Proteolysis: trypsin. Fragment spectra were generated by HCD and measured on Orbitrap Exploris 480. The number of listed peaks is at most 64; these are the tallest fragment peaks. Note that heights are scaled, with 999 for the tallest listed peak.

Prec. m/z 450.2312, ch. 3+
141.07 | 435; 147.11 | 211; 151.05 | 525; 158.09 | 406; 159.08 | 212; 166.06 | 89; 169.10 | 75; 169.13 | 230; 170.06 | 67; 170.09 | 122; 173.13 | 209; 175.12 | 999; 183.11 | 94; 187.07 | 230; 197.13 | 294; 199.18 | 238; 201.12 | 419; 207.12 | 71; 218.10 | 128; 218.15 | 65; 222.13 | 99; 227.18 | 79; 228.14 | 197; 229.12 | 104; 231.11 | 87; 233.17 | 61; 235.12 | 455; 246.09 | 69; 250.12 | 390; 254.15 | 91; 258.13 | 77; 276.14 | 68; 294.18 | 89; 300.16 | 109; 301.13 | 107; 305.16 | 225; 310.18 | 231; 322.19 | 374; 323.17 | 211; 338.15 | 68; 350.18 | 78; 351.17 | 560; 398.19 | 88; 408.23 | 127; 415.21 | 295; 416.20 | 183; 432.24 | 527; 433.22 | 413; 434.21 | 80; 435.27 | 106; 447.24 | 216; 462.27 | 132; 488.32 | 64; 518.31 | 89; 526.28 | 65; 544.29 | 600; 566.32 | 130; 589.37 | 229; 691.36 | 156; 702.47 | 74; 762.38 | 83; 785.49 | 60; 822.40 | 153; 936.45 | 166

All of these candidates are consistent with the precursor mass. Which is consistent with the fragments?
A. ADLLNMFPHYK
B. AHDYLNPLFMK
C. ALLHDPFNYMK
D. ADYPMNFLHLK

A. b and y ions matched to peaks: 9 for A, 1 for B, 2 for C and 2 for D.

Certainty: 99%
Labelled peaks:
y_1: 147.11
a_2: 159.08
b_2: 187.07
b_3: 300.16
y_2: 310.18
y_3: 447.24
y_4-H2O: 526.28
y_4: 544.29
y_5: 691.36
y_6: 822.40
y_7: 936.45